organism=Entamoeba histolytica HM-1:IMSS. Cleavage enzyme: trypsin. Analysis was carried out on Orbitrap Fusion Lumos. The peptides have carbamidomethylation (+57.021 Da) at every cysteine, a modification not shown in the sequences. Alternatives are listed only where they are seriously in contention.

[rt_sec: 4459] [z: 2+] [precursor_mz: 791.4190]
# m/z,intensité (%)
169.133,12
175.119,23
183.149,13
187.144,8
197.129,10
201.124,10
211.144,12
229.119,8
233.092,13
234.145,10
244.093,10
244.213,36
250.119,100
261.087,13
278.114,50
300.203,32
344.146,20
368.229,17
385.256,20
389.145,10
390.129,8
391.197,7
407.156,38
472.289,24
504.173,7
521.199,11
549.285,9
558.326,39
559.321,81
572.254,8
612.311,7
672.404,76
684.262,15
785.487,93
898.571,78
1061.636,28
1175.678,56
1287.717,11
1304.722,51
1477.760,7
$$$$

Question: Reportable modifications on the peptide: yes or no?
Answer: No modifications to list.

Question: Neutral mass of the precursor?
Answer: It is 1580.823 Da, since (m/z − 1.00728) × 2 gives that value.

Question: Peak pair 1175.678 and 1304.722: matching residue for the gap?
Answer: The separation is 129.044, consistent with glutamate (E) at residue mass 129.043.

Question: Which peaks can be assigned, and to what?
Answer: 175.119: y1 +R; 385.256: y3 +PL; 472.289: y4 +S; 559.321: y5 +S; 672.404: y6 +I; 785.487: y7 +L; 898.571: y8 +L; 1061.636: y9 +Y; 1175.678: y10 +N; 1304.722: y11 +E; 278.114: b2 +NY; 407.156: b3 +E; 521.199: b4 +N; 684.262: b5 +Y; 368.229: y3-NH3; 261.087: b2-NH3; 389.145: b3-H2O; 390.129: b3-NH3; 504.173: b4-NH3; 250.119: a2; 183.149: internal-PL-CO; 201.124: internal-IS; 211.144: internal-PL; 244.093: internal-EN; 391.197: internal-NYL

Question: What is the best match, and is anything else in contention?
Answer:
- NYENYLLISSPLR (very high, 99%)